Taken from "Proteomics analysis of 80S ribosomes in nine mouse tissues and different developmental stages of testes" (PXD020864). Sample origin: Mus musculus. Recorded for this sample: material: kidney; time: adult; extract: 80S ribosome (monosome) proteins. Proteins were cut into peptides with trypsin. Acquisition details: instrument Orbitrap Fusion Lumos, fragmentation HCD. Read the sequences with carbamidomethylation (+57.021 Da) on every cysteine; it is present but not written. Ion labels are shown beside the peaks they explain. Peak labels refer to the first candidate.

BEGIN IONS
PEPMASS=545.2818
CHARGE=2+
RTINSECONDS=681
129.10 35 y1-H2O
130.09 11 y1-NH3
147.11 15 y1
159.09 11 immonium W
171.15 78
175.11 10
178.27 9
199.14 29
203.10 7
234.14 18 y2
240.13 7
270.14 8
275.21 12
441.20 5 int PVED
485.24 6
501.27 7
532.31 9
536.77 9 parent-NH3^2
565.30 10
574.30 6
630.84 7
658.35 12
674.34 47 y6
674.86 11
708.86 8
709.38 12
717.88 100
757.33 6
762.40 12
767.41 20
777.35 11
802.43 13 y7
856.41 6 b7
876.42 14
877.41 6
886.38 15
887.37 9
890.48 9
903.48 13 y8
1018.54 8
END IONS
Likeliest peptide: WTKPVEDSK
Match confidence: very strong
Theoretical neutral mass: 1088.5502 Da
Precursor error: -1.1 ppm
Matched intensity: 29%
Bonds covered: 5 of 8
Protein: NADH dehydrogenase (Ubiquinone) flavoprotein 3 (Ndufv3, Q91WP8)
Species: Mus musculus
Neutral mass: 1088.549 Da
Order not shown by the fragments: P4-D7
Probable co-eluting peptide: KSATAQAVVYEHGSGK (3+, m/z 544.95): 485.24 = y5 | 658.35 = b7 | 777.35 = y7 | 876.42 = y8